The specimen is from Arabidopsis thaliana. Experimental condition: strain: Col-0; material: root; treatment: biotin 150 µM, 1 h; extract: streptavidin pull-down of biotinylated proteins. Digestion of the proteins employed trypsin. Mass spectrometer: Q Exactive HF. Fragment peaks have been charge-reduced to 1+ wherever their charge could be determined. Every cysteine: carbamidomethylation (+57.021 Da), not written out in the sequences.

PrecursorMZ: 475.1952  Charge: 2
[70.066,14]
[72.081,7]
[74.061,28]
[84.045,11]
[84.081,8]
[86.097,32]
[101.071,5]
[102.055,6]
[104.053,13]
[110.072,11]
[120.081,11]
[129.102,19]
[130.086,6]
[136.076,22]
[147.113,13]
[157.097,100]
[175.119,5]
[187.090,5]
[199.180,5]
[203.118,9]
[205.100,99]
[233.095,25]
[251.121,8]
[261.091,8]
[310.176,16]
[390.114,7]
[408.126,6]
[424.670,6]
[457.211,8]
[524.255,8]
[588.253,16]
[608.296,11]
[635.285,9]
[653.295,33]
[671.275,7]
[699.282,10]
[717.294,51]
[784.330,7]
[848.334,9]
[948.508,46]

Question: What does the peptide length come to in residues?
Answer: Number of residues: 7.

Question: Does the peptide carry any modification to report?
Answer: Yes, it bears oxidation on M5.

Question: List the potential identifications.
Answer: TMEMM[Oxidation]YK
How sure: fairly high

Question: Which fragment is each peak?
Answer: 74.061 = a1, 84.045 = Imm-E-H2O, 84.081 = Imm-K-NH3, 102.055 = Imm-E, 104.053 = Imm-M, 129.102 = y1-H2O, 130.086 = y1-NH3, 136.076 = Imm-Y, 147.113 = y1, 205.100 = a2, 233.095 = b2, 261.091 = internal ME, 310.176 = y2, 390.114 = internal EMM[Oxidation]-H2O, 408.126 = internal EMM[Oxidation], 424.670 = y6^2, 457.211 = y3, 524.255 = y4-CH4SO, 588.253 = y4, 653.295 = y5-CH4SO, 699.282 = y5-H2O, 717.294 = y5, 848.334 = y6

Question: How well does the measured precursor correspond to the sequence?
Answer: With a calculated m/z of 475.1950, the error comes to +0.4 ppm.

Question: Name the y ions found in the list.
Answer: y1, y2, y3, y4, y5 and y6.